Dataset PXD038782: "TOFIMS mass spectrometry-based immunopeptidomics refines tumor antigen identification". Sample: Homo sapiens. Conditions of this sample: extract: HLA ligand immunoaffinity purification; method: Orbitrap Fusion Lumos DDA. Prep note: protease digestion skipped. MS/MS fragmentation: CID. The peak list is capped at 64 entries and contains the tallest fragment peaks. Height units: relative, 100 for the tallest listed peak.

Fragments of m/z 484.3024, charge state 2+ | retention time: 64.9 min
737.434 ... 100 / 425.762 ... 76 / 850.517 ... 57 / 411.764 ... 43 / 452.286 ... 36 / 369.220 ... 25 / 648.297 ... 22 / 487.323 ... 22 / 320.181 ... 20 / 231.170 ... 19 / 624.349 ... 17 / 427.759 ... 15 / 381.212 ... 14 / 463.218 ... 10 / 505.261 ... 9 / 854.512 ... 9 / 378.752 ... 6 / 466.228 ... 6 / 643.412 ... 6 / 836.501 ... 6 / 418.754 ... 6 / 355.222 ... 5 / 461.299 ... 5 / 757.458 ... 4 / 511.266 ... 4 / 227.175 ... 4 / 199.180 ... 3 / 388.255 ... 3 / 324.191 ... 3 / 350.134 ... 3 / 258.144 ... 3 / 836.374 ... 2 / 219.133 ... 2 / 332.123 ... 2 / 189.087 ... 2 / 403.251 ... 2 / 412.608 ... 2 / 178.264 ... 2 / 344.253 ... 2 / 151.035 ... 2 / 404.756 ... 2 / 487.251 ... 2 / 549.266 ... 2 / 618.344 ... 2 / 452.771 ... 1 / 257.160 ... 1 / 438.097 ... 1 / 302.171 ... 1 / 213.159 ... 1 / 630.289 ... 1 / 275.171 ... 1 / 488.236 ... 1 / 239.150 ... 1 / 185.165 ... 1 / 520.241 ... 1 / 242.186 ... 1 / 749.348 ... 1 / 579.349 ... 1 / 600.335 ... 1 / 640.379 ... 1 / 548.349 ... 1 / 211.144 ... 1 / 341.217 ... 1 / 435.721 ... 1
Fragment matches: {"y2+ +IV": 231.17, "y3+ +L": 344.25, "y6+ +YHI": 757.46, "y7+ +P": 854.51, "y7++": 427.76, "b2+ +IP": 211.14, "b4+ +YH": 511.27, "b5+ +I": 624.35, "b6+ +L": 737.43, "b6++": 369.22, "b7+ +I": 850.52, "b7++": 425.76, "y2-H2O+": 213.16, "IL-CO internal": 199.18, "IL internal": 227.18}
Putative peptide: IPYHILIV
ID confidence: 99%
Also possible: none
Chemical formula: C49H78N10O10 | Monoisotopic mass: 966.5902 Da | Explained intensity: 55% | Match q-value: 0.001 | Protein's organism: Homo sapiens | Neutral mass: 966.590 Da | Order not fixed by the main ion series: Y3-H4